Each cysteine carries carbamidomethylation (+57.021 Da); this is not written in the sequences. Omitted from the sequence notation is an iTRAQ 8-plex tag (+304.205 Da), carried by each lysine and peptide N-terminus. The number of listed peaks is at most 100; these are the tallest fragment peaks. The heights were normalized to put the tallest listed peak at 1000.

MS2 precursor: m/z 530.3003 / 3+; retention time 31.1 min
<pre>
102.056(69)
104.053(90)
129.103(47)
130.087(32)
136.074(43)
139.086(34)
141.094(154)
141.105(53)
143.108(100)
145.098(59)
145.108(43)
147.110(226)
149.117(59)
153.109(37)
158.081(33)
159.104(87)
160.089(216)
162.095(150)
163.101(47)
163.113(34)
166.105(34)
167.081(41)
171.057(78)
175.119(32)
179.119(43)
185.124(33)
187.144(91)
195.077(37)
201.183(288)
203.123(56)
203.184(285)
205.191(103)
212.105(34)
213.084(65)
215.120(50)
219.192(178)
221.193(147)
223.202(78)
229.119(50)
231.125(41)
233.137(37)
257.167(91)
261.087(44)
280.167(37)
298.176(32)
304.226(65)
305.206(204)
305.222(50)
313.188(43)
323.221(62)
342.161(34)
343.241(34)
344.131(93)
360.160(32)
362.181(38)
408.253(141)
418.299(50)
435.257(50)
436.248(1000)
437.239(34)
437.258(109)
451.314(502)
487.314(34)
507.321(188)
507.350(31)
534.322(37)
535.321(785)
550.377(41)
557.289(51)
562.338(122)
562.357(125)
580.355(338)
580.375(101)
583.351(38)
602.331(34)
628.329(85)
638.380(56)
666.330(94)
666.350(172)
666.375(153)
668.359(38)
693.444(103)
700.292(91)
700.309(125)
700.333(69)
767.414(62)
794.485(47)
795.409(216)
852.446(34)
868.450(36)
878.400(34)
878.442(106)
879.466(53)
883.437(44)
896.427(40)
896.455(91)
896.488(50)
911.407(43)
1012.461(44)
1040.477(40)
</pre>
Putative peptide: MVMETIEK [confident, 99%]
Monoisotopic mass: 1587.8826 Da
Intensity explained: 40%
Bonds covered: 7 of 7
Matched peaks: imm E (102.056), imm M (104.053), a1 (408.253), b1 (436.248), y1 (451.314), a2 (507.321), b2 (535.321), y2-18 (562.357), y2 (580.355), b3 (666.350), y3 (693.444), y4 (794.485), b4 (795.409), a5 (868.450), b5-18 (878.442), b5 (896.455)

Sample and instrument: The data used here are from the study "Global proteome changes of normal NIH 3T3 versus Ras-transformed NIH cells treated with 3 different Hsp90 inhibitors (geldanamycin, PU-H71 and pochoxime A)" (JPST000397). Sample source (organism): Mus musculus. Sample conditions: material: cultured fibroblast cells; time: 24 h treatment; medium: DMEM with 10% fetal bovine serum; mixed in run: normal NIH-3T3 and Ras-transformed NIH-3T3 cells treated with vehicle (DMSO), geldanamycin, PU-H71 or pochoxime A. The digestion used trypsin. Mass spectrometer used: TripleTOF 5600.